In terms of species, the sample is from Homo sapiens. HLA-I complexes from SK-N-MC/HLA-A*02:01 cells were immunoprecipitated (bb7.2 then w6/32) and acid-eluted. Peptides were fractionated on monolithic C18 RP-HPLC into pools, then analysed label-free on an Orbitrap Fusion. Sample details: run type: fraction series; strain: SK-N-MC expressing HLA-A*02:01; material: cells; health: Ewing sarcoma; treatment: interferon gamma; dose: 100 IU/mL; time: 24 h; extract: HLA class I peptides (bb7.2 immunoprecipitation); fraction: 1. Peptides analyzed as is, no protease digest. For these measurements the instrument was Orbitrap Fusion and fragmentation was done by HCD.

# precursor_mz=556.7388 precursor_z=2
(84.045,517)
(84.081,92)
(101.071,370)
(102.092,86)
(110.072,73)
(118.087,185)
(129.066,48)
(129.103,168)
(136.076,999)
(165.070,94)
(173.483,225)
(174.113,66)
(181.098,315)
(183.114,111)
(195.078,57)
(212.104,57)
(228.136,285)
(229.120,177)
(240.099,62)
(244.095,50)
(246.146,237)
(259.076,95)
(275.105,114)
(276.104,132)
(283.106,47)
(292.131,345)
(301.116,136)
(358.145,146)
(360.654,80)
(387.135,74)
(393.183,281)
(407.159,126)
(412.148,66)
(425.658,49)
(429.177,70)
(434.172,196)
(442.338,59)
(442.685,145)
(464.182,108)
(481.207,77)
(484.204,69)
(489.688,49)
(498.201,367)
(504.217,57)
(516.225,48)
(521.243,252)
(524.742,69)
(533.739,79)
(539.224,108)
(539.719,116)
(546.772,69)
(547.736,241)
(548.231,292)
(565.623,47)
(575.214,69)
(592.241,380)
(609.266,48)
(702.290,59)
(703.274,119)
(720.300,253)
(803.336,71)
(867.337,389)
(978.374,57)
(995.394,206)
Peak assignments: imm. Y = 136.076, imm. Q-NH3 = 84.045, b7 = 867.337, b5 = 592.241, imm. Q = 101.071, b2 = 292.131, prec-NH3 2+ = 548.231, y2-H2O = 228.136, y3 = 393.183, b6 = 720.300, y4 = 521.243, prec-H2O 2+ = 547.736, y2 = 246.146, b8 = 995.394, y1 = 118.087, y2-NH3 = 229.120, QDG internal = 301.116, QM[Oxidation] internal = 276.104, b3 = 407.159, b6-NH3 = 703.274, b2-NH3 = 275.105, b4 = 464.182, y7-H2O = 803.336, QDGQ internal = 429.177, b5-NH3 = 575.214, prec-CH4SO 2+ = 524.742, b6-H2O = 702.290, b8-NH3 = 978.374, y4-NH3 = 504.217, QD internal = 244.095
Sequence: YQDGQQM[Oxidation]QV - almost certain
Modifications: oxidation on M7 | Molecular formula: C45H69N13O18S | Mass error: +2.4 ppm | Intensity explained: 66% | Observed mass: 1111.463 Da | Residues whose order the peaks leave open: Y1-Q2